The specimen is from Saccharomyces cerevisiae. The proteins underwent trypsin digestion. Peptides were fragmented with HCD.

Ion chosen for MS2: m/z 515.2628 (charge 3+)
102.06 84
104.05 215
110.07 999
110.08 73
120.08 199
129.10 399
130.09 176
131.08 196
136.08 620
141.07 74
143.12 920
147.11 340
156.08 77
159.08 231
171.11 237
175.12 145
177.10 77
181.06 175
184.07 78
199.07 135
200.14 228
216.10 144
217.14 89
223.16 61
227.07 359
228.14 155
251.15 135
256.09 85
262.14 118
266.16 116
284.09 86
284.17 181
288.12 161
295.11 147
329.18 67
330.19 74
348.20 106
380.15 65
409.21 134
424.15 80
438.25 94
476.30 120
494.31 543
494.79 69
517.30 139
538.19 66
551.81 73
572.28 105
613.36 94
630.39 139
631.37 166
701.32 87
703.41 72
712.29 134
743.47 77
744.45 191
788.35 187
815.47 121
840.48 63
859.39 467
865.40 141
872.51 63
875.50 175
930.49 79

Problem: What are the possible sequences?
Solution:
1) [Gln->pyro-Glu]-QDGGTNLMLHPLHK: very high, 99%

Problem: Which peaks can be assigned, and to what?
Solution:
- 104.05: imm. M
- 110.07: imm. H
- 129.10: y1-H2O
- 130.09: y1-NH3
- 147.11: y1
- 199.07: a2
- 216.10: int GGT
- 227.07: b2
- 256.09: a3
- 266.16: y2-H2O
- 284.09: b3
- 284.17: y2
- 348.20: int LHP
- 424.15: b5-H2O
- 438.25: y7^2+
- 476.30: y4-H2O
- 494.31: y4
- 494.79: y8^2+
- 538.19: b6-H2O
- 551.81: y9^2+
- 631.37: y5
- 744.45: y6
- 875.50: y7
Looks chimeric with: GIASEYFDK (2+), giving b2 171.11, y2 262.14, b4 329.18, y3 409.21, y4 572.28, y6 788.35, y7 859.39